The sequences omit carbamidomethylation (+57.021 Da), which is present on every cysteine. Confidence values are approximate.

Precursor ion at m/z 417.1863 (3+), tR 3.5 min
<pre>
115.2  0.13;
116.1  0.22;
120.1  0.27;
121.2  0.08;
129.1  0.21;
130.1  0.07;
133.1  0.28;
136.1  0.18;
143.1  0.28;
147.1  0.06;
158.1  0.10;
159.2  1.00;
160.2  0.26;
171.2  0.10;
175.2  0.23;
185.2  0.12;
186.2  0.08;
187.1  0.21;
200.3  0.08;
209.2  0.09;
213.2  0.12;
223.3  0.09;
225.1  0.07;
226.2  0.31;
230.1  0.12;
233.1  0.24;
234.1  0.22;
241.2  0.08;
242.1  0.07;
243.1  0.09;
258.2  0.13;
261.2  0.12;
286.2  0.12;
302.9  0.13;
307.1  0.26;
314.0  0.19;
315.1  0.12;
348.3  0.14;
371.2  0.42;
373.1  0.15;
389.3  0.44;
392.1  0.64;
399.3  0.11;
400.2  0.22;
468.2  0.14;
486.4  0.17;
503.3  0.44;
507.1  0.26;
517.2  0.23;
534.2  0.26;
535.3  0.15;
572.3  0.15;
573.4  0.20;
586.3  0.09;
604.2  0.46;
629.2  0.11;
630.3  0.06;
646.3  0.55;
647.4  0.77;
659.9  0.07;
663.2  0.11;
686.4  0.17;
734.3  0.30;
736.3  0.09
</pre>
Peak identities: y1 (175.2) | y3 (392.1) | y4 (507.1) | y5 (604.2) | y5^2+ (302.9) | b2 (226.2) | b3 (389.3) | b4 (486.4) | b5 (646.3) | y1-17 (158.1) | b2-17 (209.2) | Y immonium (136.1)
Shortlist:
* KPYPCPDCGR 0.99
Modifications: only the fixed ones; Formula: C52H80N16O16S2; Calculated monoisotopic mass: 1248.5380 Da; Share of listed intensity explained: 27%; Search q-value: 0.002; Order not shown by the fragments: K1-P2, C8-G9

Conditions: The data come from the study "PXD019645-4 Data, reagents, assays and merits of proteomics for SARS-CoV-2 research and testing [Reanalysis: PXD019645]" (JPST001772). Enzyme used for proteolysis: trypsin. MS instrument: Orbitrap Fusion Lumos. Fragment masses are of low resolution, good to about 0.5 m/z.